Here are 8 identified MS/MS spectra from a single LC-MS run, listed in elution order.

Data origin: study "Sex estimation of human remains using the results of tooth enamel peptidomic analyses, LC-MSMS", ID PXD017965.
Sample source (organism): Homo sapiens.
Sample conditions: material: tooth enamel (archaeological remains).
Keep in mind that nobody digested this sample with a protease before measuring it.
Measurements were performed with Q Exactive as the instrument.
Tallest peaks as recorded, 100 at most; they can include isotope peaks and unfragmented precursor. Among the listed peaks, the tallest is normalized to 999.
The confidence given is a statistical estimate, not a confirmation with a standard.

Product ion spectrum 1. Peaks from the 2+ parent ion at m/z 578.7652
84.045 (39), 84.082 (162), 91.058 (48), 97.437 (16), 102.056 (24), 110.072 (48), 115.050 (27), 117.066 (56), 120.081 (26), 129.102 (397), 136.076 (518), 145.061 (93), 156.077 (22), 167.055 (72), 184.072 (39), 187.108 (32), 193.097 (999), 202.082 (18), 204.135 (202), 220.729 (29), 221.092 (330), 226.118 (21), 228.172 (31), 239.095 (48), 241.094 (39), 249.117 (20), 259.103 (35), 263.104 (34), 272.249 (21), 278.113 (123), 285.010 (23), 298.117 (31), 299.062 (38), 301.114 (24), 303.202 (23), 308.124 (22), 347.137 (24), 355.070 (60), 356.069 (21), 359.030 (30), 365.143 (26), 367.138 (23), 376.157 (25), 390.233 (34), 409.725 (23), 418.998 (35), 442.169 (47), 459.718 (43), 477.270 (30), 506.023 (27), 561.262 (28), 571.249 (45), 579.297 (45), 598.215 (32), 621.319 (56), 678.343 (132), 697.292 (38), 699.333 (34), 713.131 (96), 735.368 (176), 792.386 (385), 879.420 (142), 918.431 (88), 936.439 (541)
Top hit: GYGSGGGGSSSVKG
Posterior probability: 0.99
Modified residues: none
Elemental formula: C46H73N15O20
Measured neutral mass: 1155.516 Da
Peak labels: imm K-17 84.082; internal-GG 115.050; internal-GS-28 117.066; imm Y 136.076; internal-GS 145.061; internal-GSG-18 184.072; y2-17 187.108; a2 193.097; internal-GSG 202.082; y2 204.135; b2 221.092; internal-VK 228.172; internal-GSGG 259.103; b3 278.113; y3 303.202; internal-YGS 308.124; b4-18 347.137; b4 365.143; y4 390.233; y12-18(2+) 459.718; y5 477.270; y7 621.319; y8 678.343; y9 735.368; y10 792.386; y11 879.420; y12-18 918.431; y12 936.439

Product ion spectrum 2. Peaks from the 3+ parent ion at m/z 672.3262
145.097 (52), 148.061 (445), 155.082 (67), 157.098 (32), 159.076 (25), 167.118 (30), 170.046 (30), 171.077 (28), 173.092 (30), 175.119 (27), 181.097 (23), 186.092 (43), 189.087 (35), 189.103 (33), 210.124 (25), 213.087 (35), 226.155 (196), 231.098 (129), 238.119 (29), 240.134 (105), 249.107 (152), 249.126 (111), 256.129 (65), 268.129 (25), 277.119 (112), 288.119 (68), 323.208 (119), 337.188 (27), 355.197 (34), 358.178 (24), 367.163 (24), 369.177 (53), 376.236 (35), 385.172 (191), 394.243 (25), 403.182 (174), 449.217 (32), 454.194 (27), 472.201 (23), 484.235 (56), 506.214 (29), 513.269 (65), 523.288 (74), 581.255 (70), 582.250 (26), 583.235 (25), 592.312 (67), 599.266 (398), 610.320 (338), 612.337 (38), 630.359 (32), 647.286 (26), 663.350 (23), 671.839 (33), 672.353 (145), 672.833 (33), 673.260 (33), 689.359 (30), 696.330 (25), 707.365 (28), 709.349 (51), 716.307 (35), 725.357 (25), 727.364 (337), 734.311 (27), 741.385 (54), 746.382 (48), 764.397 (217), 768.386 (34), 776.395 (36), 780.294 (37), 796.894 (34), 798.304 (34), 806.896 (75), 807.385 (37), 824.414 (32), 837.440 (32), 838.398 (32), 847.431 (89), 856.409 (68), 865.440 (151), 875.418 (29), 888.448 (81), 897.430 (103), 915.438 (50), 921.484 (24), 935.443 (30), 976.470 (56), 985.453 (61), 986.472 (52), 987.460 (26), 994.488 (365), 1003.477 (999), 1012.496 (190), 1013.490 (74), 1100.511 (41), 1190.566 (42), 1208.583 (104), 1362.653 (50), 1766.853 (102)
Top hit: FEKPKEEDPPKAESPGTE
Posterior probability: 0.99
Modified residues: none
Elemental formula: C88H135N21O33
Measured neutral mass: 2013.957 Da
Peak labels: y1 148.061; internal-PG 155.082; internal-GT 159.076; internal-DP 213.087; internal-KP 226.155; y2-18 231.098; internal-PGT-18 238.119; y2 249.107; a2 249.126; internal-PGT 256.129; b2 277.119; y3-18 288.119; internal-PPK 323.208; internal-EKP-18 337.188; internal-EKP 355.197; y4-18 385.172; internal-PPKA 394.243; y4 403.182; y9-18(2+) 449.217; y5-18 472.201; internal-PKAES 513.269; internal-PPKAE 523.288; internal-PKEED 599.266; internal-PPKAES 610.320; b5 630.359; b11(2+) 663.350; b6-18 741.385; b14(2+) 806.896; b16-17(2+) 875.418; b7 888.448; y9-18 897.430; y9 915.438; b8-18 985.453; y10-18 994.488; b8 1003.477; y10 1012.496; b9 1100.511; b16 1766.853

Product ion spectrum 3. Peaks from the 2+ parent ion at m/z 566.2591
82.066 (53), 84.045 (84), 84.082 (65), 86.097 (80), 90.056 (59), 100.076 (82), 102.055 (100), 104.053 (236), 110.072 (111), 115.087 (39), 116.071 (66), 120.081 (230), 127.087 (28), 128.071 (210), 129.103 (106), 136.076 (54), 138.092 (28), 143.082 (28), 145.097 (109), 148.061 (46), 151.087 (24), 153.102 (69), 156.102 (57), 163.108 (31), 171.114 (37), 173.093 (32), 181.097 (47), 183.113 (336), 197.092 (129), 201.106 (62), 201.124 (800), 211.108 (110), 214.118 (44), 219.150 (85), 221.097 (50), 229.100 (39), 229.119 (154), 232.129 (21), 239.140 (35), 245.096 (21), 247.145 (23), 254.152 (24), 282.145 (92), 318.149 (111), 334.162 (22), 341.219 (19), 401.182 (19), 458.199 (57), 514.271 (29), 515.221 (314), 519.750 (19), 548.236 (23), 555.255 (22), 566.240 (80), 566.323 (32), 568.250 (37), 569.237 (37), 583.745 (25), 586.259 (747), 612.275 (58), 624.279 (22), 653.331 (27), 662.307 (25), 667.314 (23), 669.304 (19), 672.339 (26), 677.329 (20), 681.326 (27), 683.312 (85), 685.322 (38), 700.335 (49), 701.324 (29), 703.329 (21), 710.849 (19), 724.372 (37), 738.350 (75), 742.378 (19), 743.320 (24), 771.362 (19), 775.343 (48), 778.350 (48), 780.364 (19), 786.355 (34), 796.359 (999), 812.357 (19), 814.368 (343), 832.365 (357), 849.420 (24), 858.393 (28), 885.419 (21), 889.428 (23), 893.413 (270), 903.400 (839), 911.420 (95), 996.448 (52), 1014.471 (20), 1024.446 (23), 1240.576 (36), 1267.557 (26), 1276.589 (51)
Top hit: EVAGGREDPMA
Posterior probability: 0.99
Modified residues: none
Elemental formula: C45H74N14O18S
Measured neutral mass: 1130.504 Da
Peak labels: imm E-18 84.045; y1 90.056; a1 102.055; imm M 104.053; internal-VA 171.114; internal-PM-28 201.106; a2 201.124; b2-18 211.108; y2 221.097; internal-PM 229.100; b2 229.119; b3-18 282.145; y3 318.149; internal-GRED 458.199; b7-18 681.326; y7 775.343; b8-18 796.359; b8 814.368; y8 832.365; b9-18 893.413; y9 903.400; b9 911.420; b10-18 1024.446

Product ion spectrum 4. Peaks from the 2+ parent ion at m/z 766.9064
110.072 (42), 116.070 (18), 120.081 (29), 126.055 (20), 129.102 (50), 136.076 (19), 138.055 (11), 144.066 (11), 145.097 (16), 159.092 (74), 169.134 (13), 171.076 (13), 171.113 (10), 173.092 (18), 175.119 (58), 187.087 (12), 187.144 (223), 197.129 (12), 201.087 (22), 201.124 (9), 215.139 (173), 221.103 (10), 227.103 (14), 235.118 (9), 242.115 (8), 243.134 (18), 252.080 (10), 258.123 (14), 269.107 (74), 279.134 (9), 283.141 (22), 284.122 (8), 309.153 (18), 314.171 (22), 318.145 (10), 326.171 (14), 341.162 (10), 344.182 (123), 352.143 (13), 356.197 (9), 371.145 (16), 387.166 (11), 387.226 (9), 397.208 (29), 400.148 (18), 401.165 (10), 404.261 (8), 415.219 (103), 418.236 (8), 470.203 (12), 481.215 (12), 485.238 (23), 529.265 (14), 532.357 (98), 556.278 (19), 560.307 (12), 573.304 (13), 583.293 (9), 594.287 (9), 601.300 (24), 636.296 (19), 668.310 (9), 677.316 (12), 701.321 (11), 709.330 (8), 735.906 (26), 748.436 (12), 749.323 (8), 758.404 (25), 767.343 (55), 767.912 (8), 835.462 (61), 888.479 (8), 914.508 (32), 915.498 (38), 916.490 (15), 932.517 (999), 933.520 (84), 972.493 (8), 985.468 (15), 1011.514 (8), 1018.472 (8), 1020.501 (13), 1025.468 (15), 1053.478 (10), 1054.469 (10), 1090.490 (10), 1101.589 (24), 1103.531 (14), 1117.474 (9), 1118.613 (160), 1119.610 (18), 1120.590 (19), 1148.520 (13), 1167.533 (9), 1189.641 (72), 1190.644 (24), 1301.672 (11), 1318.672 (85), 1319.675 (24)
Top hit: TLEAWPSTDKTKR
Posterior probability: 0.99
Modified residues: none
Elemental formula: C67H109N19O22
Measured neutral mass: 1531.798 Da
Peak labels: imm W 159.092; internal-EA-28 173.092; y1 175.119; a2 187.144; b2-18 197.129; internal-EA 201.087; b2 215.139; internal-LE 243.134; internal-AW 258.123; internal-LEA 314.171; b3-18 326.171; b3 344.182; internal-EAW 387.166; a4 387.226; b4-18 397.208; internal-PSTD 401.165; y3 404.261; b4 415.219; y7(2+) 418.236; internal-PSTDK 529.265; y4 532.357; b10-18(2+) 556.278; a5 573.304; b5-18 583.293; b5 601.300; y6 748.436; y7 835.462; y8-18 914.508; y8-17 915.498; y8 932.517; y8 M+1 933.520; y10 1189.641; y10 M+1 1190.644; y11 1318.672; y11 M+1 1319.675

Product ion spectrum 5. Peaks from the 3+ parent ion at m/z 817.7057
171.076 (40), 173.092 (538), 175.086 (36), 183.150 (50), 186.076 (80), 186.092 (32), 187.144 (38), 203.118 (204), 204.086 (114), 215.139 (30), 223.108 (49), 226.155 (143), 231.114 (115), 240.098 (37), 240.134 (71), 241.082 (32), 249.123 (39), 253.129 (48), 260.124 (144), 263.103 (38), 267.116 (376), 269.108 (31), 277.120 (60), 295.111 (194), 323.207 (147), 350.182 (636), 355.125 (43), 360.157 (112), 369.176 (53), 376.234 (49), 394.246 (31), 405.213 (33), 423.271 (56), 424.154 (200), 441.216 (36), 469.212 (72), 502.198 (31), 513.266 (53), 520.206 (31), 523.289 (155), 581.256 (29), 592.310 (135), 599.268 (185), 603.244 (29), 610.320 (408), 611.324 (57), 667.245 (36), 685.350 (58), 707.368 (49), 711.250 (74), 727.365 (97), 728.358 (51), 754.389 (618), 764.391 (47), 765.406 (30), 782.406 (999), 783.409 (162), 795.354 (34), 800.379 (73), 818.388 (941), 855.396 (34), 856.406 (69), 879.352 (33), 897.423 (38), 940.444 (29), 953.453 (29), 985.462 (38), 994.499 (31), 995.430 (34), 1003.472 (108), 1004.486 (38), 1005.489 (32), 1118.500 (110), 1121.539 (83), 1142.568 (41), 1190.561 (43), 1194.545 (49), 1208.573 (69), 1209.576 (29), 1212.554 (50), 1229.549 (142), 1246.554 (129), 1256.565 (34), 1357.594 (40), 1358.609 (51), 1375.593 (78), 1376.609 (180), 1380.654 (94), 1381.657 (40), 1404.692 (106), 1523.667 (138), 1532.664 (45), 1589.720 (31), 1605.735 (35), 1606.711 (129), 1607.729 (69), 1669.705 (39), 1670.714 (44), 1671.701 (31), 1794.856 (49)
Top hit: M(ox)FEQDFEKPKEEDPPKAESPG
Posterior probability: 0.90
Modified residues: oxidation on M1
Elemental formula: C107H159N25O39S
Measured neutral mass: 2450.095 Da
Peak labels: y2 173.092; b2-64 231.114; y3 260.124; a2 267.116; b2 295.111; internal-PPK 323.207; b3-64 360.157; internal-PPKA 394.246; internal-FEK 405.213; b3 424.154; internal-PKAES 513.266; internal-FEQD 520.206; internal-PPKAE 523.289; internal-PKEED 599.268; b5-64 603.244; internal-PPKAES 610.320; internal-PPKAES M+1 611.324; b5 667.245; y7 685.350; y8-18 764.391; y8 782.406; y8 M+1 783.409; b7-64 879.352; y9 897.423; y13 1380.654; y13 M+1 1381.657; b13 1669.705; b13 M+1 1670.714

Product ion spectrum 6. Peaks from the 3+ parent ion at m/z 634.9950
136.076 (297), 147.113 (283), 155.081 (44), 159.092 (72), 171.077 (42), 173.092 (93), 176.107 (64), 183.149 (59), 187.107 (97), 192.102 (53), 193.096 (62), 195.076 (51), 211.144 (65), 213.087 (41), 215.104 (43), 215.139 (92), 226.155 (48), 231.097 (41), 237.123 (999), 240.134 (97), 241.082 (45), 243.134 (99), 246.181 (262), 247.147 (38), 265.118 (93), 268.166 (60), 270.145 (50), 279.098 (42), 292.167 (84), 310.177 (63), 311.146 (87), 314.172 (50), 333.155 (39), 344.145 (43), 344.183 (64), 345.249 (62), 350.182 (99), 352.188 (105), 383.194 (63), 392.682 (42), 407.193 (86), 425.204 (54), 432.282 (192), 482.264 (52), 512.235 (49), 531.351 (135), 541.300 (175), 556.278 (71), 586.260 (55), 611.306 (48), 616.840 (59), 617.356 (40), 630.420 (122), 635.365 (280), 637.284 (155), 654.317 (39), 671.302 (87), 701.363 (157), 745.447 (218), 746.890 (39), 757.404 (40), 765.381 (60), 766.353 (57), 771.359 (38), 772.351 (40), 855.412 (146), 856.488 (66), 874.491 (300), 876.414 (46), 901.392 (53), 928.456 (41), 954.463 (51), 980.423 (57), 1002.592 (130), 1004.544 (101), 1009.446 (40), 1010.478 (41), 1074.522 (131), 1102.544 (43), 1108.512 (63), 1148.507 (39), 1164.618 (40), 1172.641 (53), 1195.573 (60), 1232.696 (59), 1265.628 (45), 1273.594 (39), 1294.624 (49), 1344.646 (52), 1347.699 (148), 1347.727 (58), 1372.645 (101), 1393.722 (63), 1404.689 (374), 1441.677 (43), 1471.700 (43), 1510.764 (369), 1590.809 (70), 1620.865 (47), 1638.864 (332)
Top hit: TYKYDTEKEDVVSVVK
Posterior probability: 0.99
Modified residues: none
Elemental formula: C85H135N19O30
Measured neutral mass: 1901.963 Da
Peak labels: imm Y 136.076; y1 147.113; internal-VS 187.107; internal-TE-18 213.087; internal-DV 215.104; internal-TE 231.097; a2 237.123; y2 246.181; b2 265.118; internal-YD 279.098; internal-YK 292.167; internal-DVV 314.172; internal-EDV 344.145; y3 345.249; internal-KYD 407.193; y4 432.282; y5 531.351; b4 556.278; y11(2+) 616.840; y6 630.420; b10(2+) 637.284; b5 671.302; y7 745.447; b13-17(2+) 771.359; b6 772.351; y8-18 856.488; y8 874.491; b7 901.392; y9 1002.592; y12 1347.699; b12 1471.700; y13 1510.764; y14-18 1620.865; y14 1638.864

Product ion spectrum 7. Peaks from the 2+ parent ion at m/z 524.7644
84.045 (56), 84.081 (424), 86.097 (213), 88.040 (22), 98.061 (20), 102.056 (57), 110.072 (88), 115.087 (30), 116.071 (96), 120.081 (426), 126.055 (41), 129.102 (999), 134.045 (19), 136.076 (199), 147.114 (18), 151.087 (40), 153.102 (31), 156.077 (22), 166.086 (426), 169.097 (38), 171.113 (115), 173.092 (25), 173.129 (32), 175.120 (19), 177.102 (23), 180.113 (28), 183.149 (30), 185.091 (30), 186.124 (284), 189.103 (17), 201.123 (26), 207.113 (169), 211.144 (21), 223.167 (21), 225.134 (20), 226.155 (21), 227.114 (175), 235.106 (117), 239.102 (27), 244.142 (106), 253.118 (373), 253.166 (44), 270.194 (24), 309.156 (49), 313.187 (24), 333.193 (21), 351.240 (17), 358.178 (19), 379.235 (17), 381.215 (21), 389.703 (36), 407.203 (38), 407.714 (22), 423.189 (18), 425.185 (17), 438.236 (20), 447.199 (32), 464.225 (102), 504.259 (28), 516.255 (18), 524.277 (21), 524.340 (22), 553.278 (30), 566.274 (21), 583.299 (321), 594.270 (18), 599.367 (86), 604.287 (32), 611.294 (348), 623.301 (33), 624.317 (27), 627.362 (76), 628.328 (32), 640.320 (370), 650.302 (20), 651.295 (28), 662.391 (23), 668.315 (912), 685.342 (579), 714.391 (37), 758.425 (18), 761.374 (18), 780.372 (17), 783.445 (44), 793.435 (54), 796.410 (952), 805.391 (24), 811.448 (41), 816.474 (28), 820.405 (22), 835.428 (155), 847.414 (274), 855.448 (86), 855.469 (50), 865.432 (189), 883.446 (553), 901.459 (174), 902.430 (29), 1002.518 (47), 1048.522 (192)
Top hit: SRYGFGKSF
Posterior probability: 0.99
Modified residues: none
Elemental formula: C49H69N13O13
Measured neutral mass: 1047.514 Da
Peak labels: imm K-17 84.081; imm F 120.081; imm Y 136.076; y1 166.086; internal-GK 186.124; b2-17 227.114; y2-18 235.106; b2 244.142; y2 253.118; internal-FGK 333.193; y3 381.215; b7-18(2+) 389.703; b3 407.203; internal-YGFG 425.185; y4 438.236; b4-17 447.199; b4 464.225; p-17(2+) 516.255; a5 583.299; b5-17 594.270; b5 611.294; y6-18 624.317; a6 640.320; b6-18 650.302; b6-17 651.295; b6 668.315; b7 796.410; y7 805.391; a8 855.448; b8-18 865.432; b8 883.446; p 1048.522

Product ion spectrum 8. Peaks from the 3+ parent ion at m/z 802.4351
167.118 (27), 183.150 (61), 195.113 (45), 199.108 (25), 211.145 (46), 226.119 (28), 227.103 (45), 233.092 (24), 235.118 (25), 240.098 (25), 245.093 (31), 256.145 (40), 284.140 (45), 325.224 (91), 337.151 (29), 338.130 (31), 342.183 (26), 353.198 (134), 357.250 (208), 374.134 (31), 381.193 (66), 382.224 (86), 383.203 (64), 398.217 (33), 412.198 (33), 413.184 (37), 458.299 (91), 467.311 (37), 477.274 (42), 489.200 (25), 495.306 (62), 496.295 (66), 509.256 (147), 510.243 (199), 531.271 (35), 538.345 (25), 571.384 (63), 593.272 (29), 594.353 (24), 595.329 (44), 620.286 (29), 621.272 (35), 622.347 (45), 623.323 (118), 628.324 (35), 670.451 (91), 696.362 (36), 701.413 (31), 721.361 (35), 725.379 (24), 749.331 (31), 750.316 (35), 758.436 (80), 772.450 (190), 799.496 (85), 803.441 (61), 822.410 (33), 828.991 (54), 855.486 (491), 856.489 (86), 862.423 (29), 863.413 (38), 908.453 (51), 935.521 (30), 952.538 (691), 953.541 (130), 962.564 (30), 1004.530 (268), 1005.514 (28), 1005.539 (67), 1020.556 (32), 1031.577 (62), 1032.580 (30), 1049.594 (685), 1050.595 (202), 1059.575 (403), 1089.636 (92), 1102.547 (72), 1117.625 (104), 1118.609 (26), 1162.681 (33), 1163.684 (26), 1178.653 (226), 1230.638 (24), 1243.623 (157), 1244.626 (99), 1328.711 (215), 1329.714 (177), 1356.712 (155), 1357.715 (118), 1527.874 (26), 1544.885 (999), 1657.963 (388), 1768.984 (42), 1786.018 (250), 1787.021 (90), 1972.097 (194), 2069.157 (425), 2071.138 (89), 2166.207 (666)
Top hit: (pyro)-QQPPWQIPQRLPPPGYGRPPI
Posterior probability: 0.90
Modified residues: cyclisation to pyroglutamate on the N-terminus
Elemental formula: C114H169N31O27
Measured neutral mass: 2404.283 Da
Peak labels: y2-18 211.145; b2 240.098; b3 337.151; internal-PPW 381.193; internal-PQR 382.224; internal-PWQ 412.198; internal-IPQR 495.306; internal-QPPW 509.256; internal-PGYGR 531.271; b5 620.286; internal-PPGYGR 628.324; y14 1544.885; y15 1657.963; y16-17 1768.984; y16 1786.018; y16 M+1 1787.021; y17 1972.097; y18 2069.157; y19 2166.207